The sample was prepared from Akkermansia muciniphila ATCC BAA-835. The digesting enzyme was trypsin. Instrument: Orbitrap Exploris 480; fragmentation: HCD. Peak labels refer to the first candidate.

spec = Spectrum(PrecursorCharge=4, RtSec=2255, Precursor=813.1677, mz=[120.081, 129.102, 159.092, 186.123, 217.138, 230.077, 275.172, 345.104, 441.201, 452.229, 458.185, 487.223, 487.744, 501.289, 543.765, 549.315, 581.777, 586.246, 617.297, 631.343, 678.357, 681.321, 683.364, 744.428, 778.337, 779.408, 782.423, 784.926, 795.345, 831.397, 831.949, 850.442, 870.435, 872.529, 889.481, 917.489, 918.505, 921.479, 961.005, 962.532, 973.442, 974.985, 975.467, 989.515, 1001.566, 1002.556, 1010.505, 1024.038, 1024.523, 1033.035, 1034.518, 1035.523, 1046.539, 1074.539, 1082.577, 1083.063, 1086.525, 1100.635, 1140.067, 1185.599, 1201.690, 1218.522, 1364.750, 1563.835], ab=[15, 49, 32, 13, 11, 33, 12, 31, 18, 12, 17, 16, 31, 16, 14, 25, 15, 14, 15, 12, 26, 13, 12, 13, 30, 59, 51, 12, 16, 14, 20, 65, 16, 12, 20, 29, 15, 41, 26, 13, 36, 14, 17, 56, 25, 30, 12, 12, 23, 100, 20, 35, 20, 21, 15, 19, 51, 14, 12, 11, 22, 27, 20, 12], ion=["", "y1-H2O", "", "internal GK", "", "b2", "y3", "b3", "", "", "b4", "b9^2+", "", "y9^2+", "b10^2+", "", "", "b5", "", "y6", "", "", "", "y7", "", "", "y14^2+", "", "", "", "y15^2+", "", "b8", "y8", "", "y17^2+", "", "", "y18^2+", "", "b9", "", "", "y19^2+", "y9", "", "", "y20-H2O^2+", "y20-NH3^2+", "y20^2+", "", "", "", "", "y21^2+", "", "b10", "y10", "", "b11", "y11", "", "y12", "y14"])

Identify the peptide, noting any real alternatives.
  NDDLQGKVCLVSGSGNVAQYTVEKLNELGAK: secure
Apparently also in the isolation window: DGKYGEQPDLDWNAATEFINR (3+), giving 549.315 is y4, 678.357 is y5, 778.337 is b7, 779.408 is y6, 850.442 is y7, 921.479 is y8, 1035.523 is y9, 1218.522 is b11